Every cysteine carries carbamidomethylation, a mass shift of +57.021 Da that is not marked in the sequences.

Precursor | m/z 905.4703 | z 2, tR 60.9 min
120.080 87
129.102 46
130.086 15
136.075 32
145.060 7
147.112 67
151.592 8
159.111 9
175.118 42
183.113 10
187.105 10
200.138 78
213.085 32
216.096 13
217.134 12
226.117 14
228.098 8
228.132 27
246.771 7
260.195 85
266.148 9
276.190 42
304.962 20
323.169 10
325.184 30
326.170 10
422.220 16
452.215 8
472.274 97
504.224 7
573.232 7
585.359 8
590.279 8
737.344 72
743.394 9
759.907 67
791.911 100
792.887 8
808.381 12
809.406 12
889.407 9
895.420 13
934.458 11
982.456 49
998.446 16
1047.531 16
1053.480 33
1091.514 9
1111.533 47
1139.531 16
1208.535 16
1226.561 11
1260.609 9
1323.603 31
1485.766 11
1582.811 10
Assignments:
147.11  y1
260.20  y2
472.27  y4
585.36  y5
1485.77  y13
743.39  y13++
1582.81  y14
791.91  y14++
228.13  b2
325.18  b3
129.10  y1-H2O
130.09  y1-NH3
759.91  y14-CH4SO++
200.14  a2
323.17  int PPQ
326.17  int LPD
452.22  int PPQE
Hits:
1. NLPPQEQM(+15.99)ISALPDIK [very likely, 90%]
Formula: C79H132N20O26S
Calculated monoisotopic mass: 1808.9342 Da
Precursor error: -4.5 ppm
Order taken from the database: N1-L2, P4-A11, P13-D14

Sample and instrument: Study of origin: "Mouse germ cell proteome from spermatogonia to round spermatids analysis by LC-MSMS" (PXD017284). Organism(s): Mus musculus. Sample details: material: male germ cells; fraction: fraction 2. The enzyme used for digestion was trypsin. Fragmentation was carried out by HCD, with Q Exactive HF as the instrument.